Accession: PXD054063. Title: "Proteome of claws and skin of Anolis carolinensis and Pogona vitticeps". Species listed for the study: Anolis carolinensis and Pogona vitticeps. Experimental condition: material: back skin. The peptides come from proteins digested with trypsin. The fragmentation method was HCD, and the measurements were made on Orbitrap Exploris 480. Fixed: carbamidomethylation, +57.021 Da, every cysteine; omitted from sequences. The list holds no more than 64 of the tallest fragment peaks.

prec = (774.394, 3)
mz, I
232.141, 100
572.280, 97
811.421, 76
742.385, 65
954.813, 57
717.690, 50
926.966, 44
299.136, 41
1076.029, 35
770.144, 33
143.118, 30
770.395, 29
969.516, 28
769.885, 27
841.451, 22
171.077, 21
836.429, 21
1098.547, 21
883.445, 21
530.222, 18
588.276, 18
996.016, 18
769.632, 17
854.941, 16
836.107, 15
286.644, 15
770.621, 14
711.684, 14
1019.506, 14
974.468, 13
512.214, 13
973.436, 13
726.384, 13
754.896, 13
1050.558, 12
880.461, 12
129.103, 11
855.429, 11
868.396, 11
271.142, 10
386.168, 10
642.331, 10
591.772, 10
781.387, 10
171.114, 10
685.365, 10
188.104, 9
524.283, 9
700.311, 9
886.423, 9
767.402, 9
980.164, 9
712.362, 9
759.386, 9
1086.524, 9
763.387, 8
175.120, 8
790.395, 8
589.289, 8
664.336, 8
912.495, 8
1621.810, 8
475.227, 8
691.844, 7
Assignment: GLP(+15.99)GQSGSP(+15.99)GPAGKEGAVGLPGADGR [good, 90%]
Elemental formula: C96H157N31O36; Calculated monoisotopic mass: 2320.1408 Da; Share of listed intensity explained: 62%; Bonds covered: 18 of 25; Protein's organism: Pogona vitticeps; Stretches of unproven order: G1-L2, G4-Q5, P11-K14, G22-D24
Fragment ions: {"y1": 175.120, "y2": 232.141, "y5": 475.227, "y6": 572.280, "y6++": 286.644, "y7": 685.365, "y8": 742.385, "y9": 841.451, "y10": 912.495, "y11": 969.516, "y12": 1098.547, "y16++": 726.384, "y17++": 754.896, "y18++": 811.421, "y19++": 854.941, "y20++": 883.445, "y21++": 926.966, "y23++": 1019.506, "y24++": 1076.029, "y24+++": 717.690, "b2": 171.114, "b18++": 790.395, "b18-H2O++": 781.387, "a2": 143.118, "int(P(+15.99)G)": 171.077, "int(P(+15.99)GQ)": 299.136, "int(P(+15.99)GQS)": 386.168, "int(P(+15.99)GPAGK)": 524.283, "int(P(+15.99)GQSGS)": 530.222}